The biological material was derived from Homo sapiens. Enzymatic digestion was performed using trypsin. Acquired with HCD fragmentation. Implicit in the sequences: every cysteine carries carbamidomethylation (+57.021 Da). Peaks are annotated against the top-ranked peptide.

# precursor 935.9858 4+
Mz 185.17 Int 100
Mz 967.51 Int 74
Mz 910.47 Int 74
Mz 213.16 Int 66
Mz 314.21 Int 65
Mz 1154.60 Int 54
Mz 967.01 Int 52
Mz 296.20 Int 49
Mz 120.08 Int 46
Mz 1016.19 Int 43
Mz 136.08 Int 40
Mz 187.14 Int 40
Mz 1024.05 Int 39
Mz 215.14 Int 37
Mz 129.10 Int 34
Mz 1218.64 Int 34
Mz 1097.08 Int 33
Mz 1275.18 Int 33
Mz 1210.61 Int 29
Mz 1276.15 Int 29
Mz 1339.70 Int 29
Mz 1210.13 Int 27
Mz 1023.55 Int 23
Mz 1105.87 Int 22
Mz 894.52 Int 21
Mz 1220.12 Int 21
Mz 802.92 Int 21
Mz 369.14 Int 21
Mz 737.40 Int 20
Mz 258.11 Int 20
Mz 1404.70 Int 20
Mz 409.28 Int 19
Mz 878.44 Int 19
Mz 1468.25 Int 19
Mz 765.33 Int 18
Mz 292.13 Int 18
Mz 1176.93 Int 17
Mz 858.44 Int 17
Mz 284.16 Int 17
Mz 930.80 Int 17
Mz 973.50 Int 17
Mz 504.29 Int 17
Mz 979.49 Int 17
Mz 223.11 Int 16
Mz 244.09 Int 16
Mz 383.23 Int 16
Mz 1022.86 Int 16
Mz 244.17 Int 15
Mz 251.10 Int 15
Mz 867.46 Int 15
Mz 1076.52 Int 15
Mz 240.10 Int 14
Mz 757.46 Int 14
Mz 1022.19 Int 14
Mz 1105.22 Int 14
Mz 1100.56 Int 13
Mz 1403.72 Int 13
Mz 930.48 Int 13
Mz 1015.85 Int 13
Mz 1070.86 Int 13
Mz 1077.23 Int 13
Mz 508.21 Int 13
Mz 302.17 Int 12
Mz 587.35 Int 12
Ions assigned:
  587.35 y5
  757.46 y7
  894.52 y8
  737.40 y13^2
  802.92 y14^2
  910.47 y16^2
  967.01 y17^2
  1023.55 y18^2
  1097.08 y19^2
  1154.60 y20^2
  1218.64 y21^2
  1275.18 y22^2
  1339.70 y23^2
  1403.72 y24^2
  1468.25 y25^2
  1105.22 y28^3
  213.16 b2
  314.21 b3
  129.10 y1-18
  858.44 y15-17^2
  1210.13 y21-17^2
  296.20 b3-18
  409.28 b4-18
  185.17 a2
  187.14 internal IT-28
  215.14 internal IT
  223.11 internal SY-28
  240.10 internal QE-18
  244.09 internal QD
  251.10 internal SY
  258.11 internal QE
  284.16 internal TLS-18
  292.13 internal YQ
  302.17 internal TLS
  508.21 internal SYQE
  120.08 immonium F
  136.08 immonium Y
  967.51 y17^2 13C
  1024.05 y18^2 13C
Top candidate: VITLSYQEQELQDFLLSQMSQHQVHAVQQLAK isolated at M+1, 0.90
Molecular formula: C165H263N45O52S | Calculated mass: 3738.9039 Da | Backbone bonds with an ion: 18 of 31 | Protein: Mediator of RNA polymerase II transcription subunit 17 (MED17, Q9NVC6) | Organism: Homo sapiens | Stretches of unproven order: V1-I2, S5-Q7, S17-Q18, S20-V24, A26-V27, Q28-K32